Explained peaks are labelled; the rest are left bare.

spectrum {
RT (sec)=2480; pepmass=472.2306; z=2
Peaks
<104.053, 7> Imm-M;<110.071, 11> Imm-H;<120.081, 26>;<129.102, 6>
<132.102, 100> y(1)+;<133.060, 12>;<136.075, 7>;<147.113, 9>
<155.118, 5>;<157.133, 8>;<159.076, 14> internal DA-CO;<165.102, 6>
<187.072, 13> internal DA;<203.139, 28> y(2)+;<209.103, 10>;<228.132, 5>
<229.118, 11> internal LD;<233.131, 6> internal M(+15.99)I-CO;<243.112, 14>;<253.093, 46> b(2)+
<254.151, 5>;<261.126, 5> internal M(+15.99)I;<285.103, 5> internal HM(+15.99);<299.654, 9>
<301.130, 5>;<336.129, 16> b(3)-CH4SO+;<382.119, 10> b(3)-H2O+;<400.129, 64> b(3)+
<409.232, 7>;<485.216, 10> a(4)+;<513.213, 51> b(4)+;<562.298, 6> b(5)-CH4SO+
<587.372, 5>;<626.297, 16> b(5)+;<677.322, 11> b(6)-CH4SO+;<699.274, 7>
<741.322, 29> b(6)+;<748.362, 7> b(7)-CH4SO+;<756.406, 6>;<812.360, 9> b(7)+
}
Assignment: DHM(+15.99)ILDAL - 99%
Calculated monoisotopic mass: 942.4481 Da; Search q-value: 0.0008; Measured neutral mass: 942.447 Da; Termini: one end was not made by the enzyme; Residues the ladder does not order: D1-H2

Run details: Digestion protease: trypsin. Fragmentation was carried out by HCD, with Q Exactive HF as the instrument.